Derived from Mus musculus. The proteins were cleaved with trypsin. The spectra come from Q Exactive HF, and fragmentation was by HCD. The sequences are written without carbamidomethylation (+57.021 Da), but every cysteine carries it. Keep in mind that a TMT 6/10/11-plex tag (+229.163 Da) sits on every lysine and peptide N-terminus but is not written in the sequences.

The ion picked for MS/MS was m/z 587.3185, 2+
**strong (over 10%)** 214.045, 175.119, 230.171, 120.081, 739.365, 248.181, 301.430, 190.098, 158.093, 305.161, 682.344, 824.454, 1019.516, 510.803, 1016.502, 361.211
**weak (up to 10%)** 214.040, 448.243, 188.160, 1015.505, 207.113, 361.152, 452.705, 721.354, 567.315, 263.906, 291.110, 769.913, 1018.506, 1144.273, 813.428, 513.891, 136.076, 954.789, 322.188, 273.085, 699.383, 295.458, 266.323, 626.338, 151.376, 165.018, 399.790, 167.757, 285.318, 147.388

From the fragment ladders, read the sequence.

Since the precursor at m/z 587.3185 has charge 2+, its neutral mass is 1172.622 Da.

In the y series, reading runs from the C-terminus and begins at water plus a proton (19.018):
y1 175.119: +156.101 = R
y2 322.188: +147.069 = F
y ion 813.428: +491.240 = an unresolved gap
Taking the last y ion from MH+ leaves 360.20 = M with the terminal +229.16

The b-ion series, read from the N-terminus, with a start of 1.007 (one proton):
b1 361.211: +360.204 = M with the terminal +229.16
b2 448.243: +87.032 = S
b4 682.344: +234.101 = maybe A + Y, or F + S, or H + P; order not shown
b5 739.365: +57.021 = G
From the last b ion to the whole peptide (MH+, less water): 416.25 = an unresolved gap

Across the two ladders, b 739.365 to the complement of y 322.188: 113.08 = L/I

That gives MS{234.101}GLFR; these steps do not settle the rest. L stands for leucine or isoleucine, which have the same mass.

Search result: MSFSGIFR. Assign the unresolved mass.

FS weighs 234.100, for the gap of 234.101.
Calculated mass 1172.622 Da; observed 1172.622 Da.

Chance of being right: 0.99
Ion assignments:
ion	m/z
y1	175.119
y2	322.188
y7	813.428
b1	361.211
b2	448.243
b4	682.344
b5	739.365
y1-NH3	158.093
y2-NH3	305.161
b5-H2O	721.354
a3	567.315
imm. F	120.081
whole tag	230.171